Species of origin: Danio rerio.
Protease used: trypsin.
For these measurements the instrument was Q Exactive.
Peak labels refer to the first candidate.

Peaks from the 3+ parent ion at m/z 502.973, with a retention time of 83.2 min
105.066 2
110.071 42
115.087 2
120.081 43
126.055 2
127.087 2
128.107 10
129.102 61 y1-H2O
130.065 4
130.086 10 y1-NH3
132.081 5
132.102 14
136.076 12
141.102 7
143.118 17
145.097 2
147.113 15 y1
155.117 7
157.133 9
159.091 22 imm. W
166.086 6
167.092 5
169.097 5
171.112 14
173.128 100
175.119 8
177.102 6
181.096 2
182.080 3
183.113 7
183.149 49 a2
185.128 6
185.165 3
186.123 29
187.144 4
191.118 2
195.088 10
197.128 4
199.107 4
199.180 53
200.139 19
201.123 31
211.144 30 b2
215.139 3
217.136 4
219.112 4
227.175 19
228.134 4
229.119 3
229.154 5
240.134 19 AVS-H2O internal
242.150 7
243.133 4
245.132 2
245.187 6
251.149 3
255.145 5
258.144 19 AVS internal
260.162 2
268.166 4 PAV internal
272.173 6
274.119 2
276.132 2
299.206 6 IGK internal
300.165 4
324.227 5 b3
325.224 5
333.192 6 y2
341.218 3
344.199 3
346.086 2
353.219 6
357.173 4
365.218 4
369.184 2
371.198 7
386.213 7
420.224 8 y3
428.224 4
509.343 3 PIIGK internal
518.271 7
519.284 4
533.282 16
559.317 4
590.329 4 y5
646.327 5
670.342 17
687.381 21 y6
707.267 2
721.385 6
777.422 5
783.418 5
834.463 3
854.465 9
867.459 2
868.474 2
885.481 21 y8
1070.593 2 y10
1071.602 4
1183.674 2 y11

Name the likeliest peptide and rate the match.
IPIIGKPTPAVSWK
Conf.: 99%
Also possible: -